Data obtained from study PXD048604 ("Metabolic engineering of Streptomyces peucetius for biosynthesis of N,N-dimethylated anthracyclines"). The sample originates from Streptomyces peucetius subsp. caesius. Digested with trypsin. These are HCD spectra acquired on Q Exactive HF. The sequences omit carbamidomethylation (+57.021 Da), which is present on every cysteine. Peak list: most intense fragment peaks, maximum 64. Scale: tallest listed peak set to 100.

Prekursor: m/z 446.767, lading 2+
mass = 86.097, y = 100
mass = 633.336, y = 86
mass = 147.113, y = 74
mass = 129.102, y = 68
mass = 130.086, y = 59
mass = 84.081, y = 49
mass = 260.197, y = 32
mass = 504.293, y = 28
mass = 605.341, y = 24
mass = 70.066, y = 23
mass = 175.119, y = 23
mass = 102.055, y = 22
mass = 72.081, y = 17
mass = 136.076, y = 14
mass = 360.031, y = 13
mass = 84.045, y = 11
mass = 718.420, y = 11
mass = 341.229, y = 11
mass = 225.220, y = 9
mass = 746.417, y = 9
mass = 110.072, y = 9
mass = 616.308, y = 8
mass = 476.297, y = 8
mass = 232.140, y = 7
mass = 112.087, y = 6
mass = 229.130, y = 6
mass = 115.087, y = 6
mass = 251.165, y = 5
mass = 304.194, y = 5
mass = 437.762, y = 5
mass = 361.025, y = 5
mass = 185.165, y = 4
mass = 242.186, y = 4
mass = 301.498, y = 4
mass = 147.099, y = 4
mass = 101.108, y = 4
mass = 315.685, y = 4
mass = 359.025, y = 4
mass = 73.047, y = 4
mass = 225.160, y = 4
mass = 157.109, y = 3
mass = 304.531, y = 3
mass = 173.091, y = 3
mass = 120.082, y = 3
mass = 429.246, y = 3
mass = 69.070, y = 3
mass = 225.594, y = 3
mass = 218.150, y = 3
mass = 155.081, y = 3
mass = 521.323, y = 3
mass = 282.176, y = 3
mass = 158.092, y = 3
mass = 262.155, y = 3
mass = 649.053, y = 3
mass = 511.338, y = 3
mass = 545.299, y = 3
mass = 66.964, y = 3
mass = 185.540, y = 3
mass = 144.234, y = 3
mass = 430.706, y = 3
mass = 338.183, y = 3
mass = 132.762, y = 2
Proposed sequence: RLAYEIK
Est. probability: 90%
Mods: none | Chemical formula: C41H69N11O11 | Calculated mass: 891.5178 Da | Precursor neutral mass: 891.519 Da
Labelled peaks: 86.097 = imm. L/I, 633.336 = b5, 147.113 = y1, 129.102 = y1-18, 130.086 = y1-17, 84.081 = imm. K-17, 260.197 = y2, 504.293 = b4, 605.341 = a5, 102.055 = imm. E, 136.076 = imm. Y, 84.045 = imm. E-18, 718.420 = y6-18, 341.229 = b3, 746.417 = b6, 616.308 = b5-17, 476.297 = a4, 112.087 = imm. R-17, 437.762 = precursor-18^2, 242.186 = y2-18, 101.108 = imm. K